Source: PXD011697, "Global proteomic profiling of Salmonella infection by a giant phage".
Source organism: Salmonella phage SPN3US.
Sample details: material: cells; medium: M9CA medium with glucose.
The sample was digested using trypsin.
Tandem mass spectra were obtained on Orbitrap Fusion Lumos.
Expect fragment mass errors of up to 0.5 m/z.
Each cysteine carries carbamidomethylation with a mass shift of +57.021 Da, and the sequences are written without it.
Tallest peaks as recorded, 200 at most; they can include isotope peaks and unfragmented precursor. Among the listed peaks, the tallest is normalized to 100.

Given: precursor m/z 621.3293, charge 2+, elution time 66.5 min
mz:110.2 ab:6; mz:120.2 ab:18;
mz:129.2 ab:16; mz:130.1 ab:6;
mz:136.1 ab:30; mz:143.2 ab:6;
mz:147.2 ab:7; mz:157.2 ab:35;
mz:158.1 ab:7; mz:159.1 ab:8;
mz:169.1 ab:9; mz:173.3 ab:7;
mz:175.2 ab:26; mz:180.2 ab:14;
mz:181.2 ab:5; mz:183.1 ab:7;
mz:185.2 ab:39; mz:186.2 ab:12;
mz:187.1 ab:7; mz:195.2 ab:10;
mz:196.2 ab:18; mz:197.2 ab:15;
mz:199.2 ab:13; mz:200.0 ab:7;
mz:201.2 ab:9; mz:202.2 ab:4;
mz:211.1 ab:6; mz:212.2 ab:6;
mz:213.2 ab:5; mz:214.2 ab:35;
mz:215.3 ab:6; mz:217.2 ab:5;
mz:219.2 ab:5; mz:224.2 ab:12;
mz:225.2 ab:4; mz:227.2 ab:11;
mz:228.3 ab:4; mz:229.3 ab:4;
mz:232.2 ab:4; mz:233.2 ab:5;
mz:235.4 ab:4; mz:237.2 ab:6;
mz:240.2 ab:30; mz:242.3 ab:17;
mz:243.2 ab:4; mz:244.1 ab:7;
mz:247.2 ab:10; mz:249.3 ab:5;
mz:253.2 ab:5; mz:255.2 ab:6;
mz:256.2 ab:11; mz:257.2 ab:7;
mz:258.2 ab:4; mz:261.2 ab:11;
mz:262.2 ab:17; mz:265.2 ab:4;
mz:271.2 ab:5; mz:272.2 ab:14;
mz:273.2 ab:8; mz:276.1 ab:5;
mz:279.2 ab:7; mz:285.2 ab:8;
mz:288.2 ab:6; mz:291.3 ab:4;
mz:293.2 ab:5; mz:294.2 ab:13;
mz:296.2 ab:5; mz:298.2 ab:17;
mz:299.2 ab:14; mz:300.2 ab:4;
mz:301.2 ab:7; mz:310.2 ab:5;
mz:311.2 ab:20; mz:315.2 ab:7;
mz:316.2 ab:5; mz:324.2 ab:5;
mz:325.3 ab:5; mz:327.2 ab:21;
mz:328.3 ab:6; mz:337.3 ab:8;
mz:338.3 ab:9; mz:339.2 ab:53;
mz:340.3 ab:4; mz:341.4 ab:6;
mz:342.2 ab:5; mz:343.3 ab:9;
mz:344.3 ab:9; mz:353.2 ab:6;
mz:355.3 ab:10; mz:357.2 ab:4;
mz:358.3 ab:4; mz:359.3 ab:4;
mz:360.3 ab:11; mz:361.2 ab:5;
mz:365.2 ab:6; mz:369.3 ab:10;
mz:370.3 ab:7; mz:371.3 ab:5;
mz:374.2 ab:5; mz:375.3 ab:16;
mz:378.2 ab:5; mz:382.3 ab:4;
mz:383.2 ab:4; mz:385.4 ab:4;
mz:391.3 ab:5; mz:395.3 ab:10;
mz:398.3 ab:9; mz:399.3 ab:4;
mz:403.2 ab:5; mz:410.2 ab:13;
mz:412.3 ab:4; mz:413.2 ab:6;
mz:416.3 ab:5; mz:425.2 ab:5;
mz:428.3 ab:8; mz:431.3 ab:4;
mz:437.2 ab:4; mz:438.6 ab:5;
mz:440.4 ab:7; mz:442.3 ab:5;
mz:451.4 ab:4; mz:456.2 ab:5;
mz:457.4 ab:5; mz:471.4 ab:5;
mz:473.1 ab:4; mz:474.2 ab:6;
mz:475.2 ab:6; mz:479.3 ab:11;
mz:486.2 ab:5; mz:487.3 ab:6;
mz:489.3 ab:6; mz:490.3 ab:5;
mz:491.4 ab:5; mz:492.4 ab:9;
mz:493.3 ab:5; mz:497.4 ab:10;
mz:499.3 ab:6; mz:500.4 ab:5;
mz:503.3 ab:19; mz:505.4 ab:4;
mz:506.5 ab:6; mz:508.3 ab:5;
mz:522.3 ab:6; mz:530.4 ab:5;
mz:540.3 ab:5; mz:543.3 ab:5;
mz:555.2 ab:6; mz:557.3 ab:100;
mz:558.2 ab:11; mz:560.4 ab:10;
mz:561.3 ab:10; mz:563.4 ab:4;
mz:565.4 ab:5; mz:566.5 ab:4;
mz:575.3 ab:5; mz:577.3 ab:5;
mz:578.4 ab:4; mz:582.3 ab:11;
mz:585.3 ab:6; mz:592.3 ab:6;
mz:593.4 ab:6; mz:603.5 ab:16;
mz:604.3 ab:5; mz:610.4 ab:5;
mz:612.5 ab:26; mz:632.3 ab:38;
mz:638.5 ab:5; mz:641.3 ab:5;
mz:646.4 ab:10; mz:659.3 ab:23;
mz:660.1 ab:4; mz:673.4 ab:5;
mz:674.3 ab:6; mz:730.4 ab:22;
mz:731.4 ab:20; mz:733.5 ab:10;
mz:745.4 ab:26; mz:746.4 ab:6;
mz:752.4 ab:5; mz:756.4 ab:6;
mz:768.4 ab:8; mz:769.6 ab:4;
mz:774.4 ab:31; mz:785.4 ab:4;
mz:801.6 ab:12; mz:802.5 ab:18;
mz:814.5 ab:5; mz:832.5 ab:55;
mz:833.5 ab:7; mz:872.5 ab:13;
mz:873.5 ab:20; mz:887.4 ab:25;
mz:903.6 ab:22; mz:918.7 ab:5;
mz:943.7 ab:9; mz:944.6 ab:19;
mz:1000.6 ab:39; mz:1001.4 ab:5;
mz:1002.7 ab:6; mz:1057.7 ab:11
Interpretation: (pyro)-QQVASIESQLR 99%
Modifications: cyclisation to pyroglutamate on the N-terminus
Elemental formula: C52H88N16O19
Calculated mass: 1240.6412 Da
Explained intensity: 22%
Observed mass: 1240.644 Da
Residues the ladder does not order: Q1-Q2
Peak assignments: y1-H2O (157.2), y1 (175.2), a2 (212.2), b2 (240.2), y2 (288.2), a3 (311.2), b3 (339.2), y3-H2O (398.3), b4 (410.2), y3 (416.3), b5-H2O (479.3), b5 (497.4), y4 (503.3), b6 (610.4), p-H2O^2 (612.5), y5 (632.3), y6 (745.4), y6 M+1 (746.4), y7-H2O (814.5), y7 (832.5), y7 M+1 (833.5), y8 (903.6), y9 (1002.7)